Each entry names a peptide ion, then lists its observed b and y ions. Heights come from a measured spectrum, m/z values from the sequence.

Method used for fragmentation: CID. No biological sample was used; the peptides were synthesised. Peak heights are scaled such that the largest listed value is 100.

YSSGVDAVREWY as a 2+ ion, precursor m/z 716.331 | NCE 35
625.794; 100 (b11(2+))
938.437; 89 (y7)
653.304; 85 (y4)
752.373; 35 (y5)
1064.501; 35 (b10)
823.410; 29 (y6)
935.458; 24 (b9)
779.357; 23 (b8)
591.283; 20 (y10(2+))
1181.559; 20 (y10)
494.225; 19 (b5)
609.251; 16 (b6)
634.799; 16 (y11(2+))
1094.526; 16 (y9)
680.289; 14 (b7)
1250.580; 14 (b11)
368.160; 10 (y2)
1037.505; 9 (y8)
251.103; 8 (b2)
532.754; 5 (b10(2+))
395.156; 3 (b4)
412.208; 3 (y6(2+))
497.203; 3 (y3)
1268.591; 3 (y11)
338.135; 2 (b3)
547.767; 2 (y9(2+))
519.256; 1 (y8(2+))

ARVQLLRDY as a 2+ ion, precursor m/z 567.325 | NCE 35
476.788; 100 (b8(2+))
419.275; 21 (b7(2+))
906.504; 17 (y7)
681.441; 15 (b6)
679.377; 9 (y5)
807.436; 8 (y6)
455.272; 6 (b4)
228.146; 5 (b2)
453.209; 5 (y3)
297.108; 3 (y2)
531.806; 3 (y8(2+))
327.214; 2 (b3)
341.224; 1 (b6(2+))

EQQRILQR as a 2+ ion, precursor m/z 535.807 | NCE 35
471.286; 100 (y7(2+))
896.495; 31 (b7)
416.262; 25 (y3)
529.346; 25 (y4)
175.119; 20 (y1)
303.178; 12 (y2)
768.436; 10 (b6)
407.256; 7 (y6(2+))
542.268; 5 (b4)
655.352; 5 (b5)
258.108; 2 (b2)
343.227; 2 (y5(2+))

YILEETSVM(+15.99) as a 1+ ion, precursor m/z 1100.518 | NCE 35
935.472; 100 (b8)
749.372; 42 (b6)
836.404; 32 (b7)
824.371; 26 (y7)
453.201; 18 (y4)
648.324; 18 (b5)
711.287; 16 (y6)
582.244; 13 (y5)
519.281; 11 (b4)

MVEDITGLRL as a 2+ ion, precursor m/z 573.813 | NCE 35
508.266; 100 (b9(2+))
559.356; 54 (y5)
916.510; 51 (y8)
458.309; 38 (y4)
231.116; 17 (b2)
288.203; 17 (y2)
787.467; 17 (y7)
689.317; 12 (b6)
588.270; 11 (b5)
475.186; 10 (b4)
672.440; 10 (y6)
859.423; 9 (b8)
360.159; 8 (b3)
1015.578; 8 (y9)
401.287; 6 (y3)
746.339; 3 (b7)

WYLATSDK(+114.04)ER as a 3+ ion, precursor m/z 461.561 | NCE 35
517.267; 100 (y8(2+))
598.799; 66 (y9(2+))
374.683; 55 (y5(2+))
425.207; 30 (y6(2+))
350.150; 26 (b2)
304.162; 24 (y2)
546.299; 22 (y3)
331.167; 19 (y4(2+))
273.653; 18 (y3(2+))
661.326; 17 (y4)
635.319; 14 (b5)
748.358; 14 (y5)
175.119; 10 (y1)
849.406; 6 (y6)
534.271; 5 (b4)
920.443; 4 (y7)
540.261; 3 (b8(2+))
604.783; 3 (b9(2+))
837.378; 2 (b7)
722.351; 1 (b6)